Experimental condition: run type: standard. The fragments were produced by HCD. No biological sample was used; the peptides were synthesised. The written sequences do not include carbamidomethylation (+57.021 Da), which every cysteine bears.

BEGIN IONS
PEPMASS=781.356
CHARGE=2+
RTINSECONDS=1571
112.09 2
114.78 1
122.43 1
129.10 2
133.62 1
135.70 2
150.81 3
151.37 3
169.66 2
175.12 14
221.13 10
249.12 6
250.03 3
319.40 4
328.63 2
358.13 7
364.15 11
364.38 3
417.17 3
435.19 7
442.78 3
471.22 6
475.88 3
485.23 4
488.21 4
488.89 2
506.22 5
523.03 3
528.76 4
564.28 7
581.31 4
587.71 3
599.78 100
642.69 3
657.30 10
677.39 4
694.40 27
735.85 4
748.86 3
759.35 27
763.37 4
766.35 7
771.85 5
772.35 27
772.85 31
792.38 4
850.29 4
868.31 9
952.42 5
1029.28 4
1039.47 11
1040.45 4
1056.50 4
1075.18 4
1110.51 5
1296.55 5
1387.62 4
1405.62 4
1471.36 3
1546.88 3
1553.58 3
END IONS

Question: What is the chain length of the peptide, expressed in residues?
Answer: Residue count: 13.

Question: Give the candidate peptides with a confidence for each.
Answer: TFDAASCDISYRR
ID confidence: near certain
Alternatives: none

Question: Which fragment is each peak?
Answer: 112.09 is R-NH3 immonium | 175.12 is y1 | 221.13 is a2 | 249.12 is b2 | 364.15 is b3 | 417.17 is b4-H2O | 435.19 is b4 | 485.23 is y7²⁺ | 488.21 is b5-H2O | 506.22 is b5 | 581.31 is y4 | 599.78 is y10²⁺ | 657.30 is y11²⁺ | 694.40 is y5 | 772.35 is p-H2O²⁺ | 772.85 is p-NH3²⁺ | 868.31 is b8 | 952.42 is y7-NH3 | 1039.47 is y8-NH3 | 1056.50 is y8 | 1110.51 is y9-NH3 | 1296.55 is y11-NH3

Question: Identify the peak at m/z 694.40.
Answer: The signal at m/z 694.40 is annotated y5: the last 5 residues (ISYRR), charge 1+.

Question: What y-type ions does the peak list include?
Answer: y1, y4, y5, y7, y8, y10 and y11.

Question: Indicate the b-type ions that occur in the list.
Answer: b2, b3, b4, b5 and b8.

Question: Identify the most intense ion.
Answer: At m/z 599.78: y10²⁺, corresponding to the last 10 residues (AASCDISYRR), charge 2+.